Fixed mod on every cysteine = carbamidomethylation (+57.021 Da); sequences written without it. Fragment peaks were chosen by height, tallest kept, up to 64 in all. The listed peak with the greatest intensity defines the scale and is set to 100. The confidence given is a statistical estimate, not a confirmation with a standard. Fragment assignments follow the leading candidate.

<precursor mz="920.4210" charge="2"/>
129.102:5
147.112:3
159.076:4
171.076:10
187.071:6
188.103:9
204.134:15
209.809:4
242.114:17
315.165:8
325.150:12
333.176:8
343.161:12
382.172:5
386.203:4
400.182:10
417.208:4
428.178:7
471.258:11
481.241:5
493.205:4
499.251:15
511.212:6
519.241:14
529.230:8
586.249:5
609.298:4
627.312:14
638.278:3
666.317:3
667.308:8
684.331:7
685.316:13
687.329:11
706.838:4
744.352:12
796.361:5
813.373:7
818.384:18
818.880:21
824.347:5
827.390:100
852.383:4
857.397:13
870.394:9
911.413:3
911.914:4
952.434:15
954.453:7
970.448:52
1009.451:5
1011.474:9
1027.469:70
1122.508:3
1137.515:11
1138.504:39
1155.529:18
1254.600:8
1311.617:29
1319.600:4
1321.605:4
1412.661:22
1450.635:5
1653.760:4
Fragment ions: y1 = 147.112 | y2 = 204.134 | y3 = 333.176 | y5 = 519.241 | y7 = 687.329 | y8 = 744.352 | y9 = 857.397 | y10 = 970.448 | y11 = 1027.469 | y12 = 1155.529 | y13 = 1254.600 | y14 = 1311.617 | y15 = 1412.661 | y15²⁺ = 706.838 | y18 = 1653.760 | y18²⁺ = 827.390 | b2 = 187.071 | b5 = 428.178 | b6 = 529.230 | b7 = 586.249 | b8 = 685.316 | b9 = 813.373 | b10 = 870.394 | b15 = 1321.605 | y1-H2O = 129.102 | y3-H2O = 315.165 | y10-H2O = 952.434 | y11-H2O = 1009.451 | y12-H2O = 1137.515 | y12-NH3 = 1138.504 | y18-H2O²⁺ = 818.384 | y18-NH3²⁺ = 818.880 | b6-H2O = 511.212 | b8-H2O = 667.308 | b10-H2O = 852.383 | a2 = 159.076 | a5 = 400.182 | parent-H2O²⁺ = 911.413 | parent-NH3²⁺ = 911.914 | int(P(+15.99)G) = 171.076 | int(P(+15.99)GA) = 242.114 | int(P(+15.99)GAT) = 343.161 | int(TGVQ) = 386.203 | int(P(+15.99)GATGV) = 499.251
Best match: GEP(+15.99)GATGVQGP(+15.99)P(+15.99)GPAGEEGK
Conf.: fair, 70%
Other contenders: anything else (speculative, 30%)
Measured neutral mass: 1838.827 Da

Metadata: This one is from Mus musculus. Recorded for this sample: strain: C57BL/6J; genotype: wild type; material: peritoneum; site: distant wound; treatment: surface matrix labeling with NHS-biotin and distant injury; time: 24 hours post injury; extract: streptavidin pulldown of biotin-labeled matrix. Proteolysis: trypsin. For these measurements the instrument was Q Exactive HF and fragmentation was done by HCD.